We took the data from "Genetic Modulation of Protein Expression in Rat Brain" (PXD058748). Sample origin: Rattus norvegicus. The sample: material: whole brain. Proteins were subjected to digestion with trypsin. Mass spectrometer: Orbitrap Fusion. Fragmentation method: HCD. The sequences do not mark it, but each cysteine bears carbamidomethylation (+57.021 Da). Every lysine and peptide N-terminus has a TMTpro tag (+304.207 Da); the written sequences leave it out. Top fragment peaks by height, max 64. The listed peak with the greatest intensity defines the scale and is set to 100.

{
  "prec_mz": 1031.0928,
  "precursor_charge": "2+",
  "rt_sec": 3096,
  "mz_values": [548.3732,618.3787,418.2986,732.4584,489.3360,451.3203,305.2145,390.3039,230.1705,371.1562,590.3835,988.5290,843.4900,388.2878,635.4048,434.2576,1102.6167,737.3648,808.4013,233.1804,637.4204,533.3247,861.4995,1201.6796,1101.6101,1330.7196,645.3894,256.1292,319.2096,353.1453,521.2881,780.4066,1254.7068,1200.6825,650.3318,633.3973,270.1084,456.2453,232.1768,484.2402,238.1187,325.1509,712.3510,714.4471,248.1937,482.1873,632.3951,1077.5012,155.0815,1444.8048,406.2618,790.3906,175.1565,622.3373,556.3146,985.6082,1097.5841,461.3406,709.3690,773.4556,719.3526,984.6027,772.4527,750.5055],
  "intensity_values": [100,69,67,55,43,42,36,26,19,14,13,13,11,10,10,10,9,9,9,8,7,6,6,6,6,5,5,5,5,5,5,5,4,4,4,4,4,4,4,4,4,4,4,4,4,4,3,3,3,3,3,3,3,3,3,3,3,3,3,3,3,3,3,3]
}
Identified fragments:
155.0815  int. PG
238.1187  int. PGT-H2O
256.1292  int. PGT
305.2145  whole tag
371.1562  int. PGTD
390.3039  a1
418.2986  b1
451.3203  y1
461.3406  a2
484.2402  int. PGTDL
489.3360  b2
548.3732  y2
590.3835  a3
618.3787  b3
635.4048  y3
714.4471  y4-H2O
732.4584  y4
772.4527  b5
843.4900  y5-H2O
861.4995  y5
988.5290  b7
1101.6101  b8
1200.6825  b9
1201.6796  b9 M+1
Top candidate: LAEPGTDLVEPSPK [99%]
PTMs: only the fixed ones | Mass error: +2.9 ppm | Share of listed intensity explained: 73% | Bond coverage: 11 of 13 | From protein: PDZ domain-containing protein 8 (Pdzd8, D3ZXY2) | Protein's organism: Rattus norvegicus
Looks chimeric with: ESESAPGDFSLSVK, charge 2, m/z 1031.05; its peaks: b2 521.2881, y3 637.4204, b3 650.3318, b4 737.3648, y4 750.5055, b5 808.4013, y6 984.6027, b8 1077.5012